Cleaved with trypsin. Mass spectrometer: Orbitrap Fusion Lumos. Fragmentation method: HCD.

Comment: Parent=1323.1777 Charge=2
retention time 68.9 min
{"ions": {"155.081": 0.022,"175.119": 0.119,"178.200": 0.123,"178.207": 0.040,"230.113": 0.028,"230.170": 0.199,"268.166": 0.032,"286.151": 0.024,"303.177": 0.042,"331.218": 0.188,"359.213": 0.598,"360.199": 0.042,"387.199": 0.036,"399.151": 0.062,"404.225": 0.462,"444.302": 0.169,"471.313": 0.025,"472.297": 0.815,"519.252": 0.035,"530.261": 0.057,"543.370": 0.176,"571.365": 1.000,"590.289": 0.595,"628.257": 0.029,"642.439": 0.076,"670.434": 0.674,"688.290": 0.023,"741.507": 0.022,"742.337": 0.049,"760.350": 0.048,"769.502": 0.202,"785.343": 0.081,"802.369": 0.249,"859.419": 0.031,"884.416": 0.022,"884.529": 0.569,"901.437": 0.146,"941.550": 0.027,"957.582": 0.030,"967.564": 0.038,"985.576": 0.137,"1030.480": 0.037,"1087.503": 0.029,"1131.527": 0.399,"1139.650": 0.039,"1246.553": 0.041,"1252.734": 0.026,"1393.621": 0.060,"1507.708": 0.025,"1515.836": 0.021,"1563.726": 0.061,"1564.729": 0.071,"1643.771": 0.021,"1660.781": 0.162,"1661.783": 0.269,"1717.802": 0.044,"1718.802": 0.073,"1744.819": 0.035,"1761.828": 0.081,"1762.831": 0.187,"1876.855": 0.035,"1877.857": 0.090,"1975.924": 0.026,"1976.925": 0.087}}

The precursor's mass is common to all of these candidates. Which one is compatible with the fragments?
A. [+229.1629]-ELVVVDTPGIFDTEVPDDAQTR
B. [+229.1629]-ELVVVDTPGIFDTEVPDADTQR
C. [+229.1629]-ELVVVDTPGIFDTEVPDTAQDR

[+229.1629]-ELVVVDTPGIFDTEVPDADTQR, listed as B. Looking at matched b and y ions, we get 23 for A, 25 for B and 22 for C.

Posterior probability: 99%
Fragment matches: 571.365 = b3, 472.297 = b2, 670.434 = b4, 359.213 = b1, 590.289 = y5, 884.529 = b6, 404.225 = y3, 1131.527 = y10, 1661.783 = y15 13C, 802.369 = y7, 769.502 = b5, 230.170 = intact tag, 331.218 = a1, 543.370 = a3, 444.302 = a2, 1660.781 = y15, 901.437 = y8, 985.576 = b7, 175.119 = y1, 1761.828 = y16, 785.343 = y7-NH3, 642.439 = a4, 1564.729 = y14 13C, 399.151 = internal PDAD, 1563.726 = y14, 1393.621 = y12, 530.261 = internal PGIFD, 303.177 = y2, 1246.553 = y11, 1139.650 = b9, 967.564 = b7-H2O, 1030.480 = y9, 387.199 = y3-NH3, 519.252 = y4, 1876.855 = y17, 268.166 = internal PGI, 957.582 = a7, 628.257 = internal PDADTQ, 230.113 = internal TQ, 1252.734 = b10, 1975.924 = y18, 286.151 = y2-NH3, 688.290 = y6-NH3, 884.416 = y8-NH3, 741.507 = a5, 155.081 = internal PG